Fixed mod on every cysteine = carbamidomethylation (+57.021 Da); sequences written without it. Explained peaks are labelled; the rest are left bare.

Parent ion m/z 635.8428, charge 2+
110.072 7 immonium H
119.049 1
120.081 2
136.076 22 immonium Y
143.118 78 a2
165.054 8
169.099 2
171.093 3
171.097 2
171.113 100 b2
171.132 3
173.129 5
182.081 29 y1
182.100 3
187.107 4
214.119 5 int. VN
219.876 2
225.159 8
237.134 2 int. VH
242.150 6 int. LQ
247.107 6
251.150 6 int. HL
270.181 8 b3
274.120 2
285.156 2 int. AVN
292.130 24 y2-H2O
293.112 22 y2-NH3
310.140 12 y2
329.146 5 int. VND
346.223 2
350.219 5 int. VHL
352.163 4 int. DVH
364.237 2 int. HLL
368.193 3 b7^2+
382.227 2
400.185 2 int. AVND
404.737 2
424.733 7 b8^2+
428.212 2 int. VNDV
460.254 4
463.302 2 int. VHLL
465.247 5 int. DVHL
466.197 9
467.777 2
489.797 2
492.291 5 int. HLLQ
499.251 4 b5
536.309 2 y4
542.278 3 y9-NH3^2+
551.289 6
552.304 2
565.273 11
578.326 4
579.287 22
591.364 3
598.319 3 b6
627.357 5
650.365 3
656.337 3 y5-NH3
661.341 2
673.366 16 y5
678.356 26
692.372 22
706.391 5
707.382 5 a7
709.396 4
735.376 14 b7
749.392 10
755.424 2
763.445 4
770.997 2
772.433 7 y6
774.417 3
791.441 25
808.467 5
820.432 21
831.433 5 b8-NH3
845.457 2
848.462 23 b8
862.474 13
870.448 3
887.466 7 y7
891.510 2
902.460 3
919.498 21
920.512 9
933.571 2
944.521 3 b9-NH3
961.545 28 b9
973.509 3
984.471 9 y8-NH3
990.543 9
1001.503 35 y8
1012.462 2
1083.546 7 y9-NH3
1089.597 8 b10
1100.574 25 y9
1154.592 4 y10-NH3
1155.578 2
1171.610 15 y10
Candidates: {"VAVNDVHLLQY": "99%"}
Modifications: none | Theoretical neutral mass: 1269.6717 Da | Bond coverage: 10 of 10 | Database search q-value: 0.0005 | Neutral mass: 1269.671 Da

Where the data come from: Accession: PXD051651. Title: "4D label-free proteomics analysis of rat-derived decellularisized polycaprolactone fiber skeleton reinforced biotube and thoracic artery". Taxonomy: Rattus norvegicus. The digesting enzyme was trypsin. Instrument = Orbitrap Fusion; fragmentation = HCD.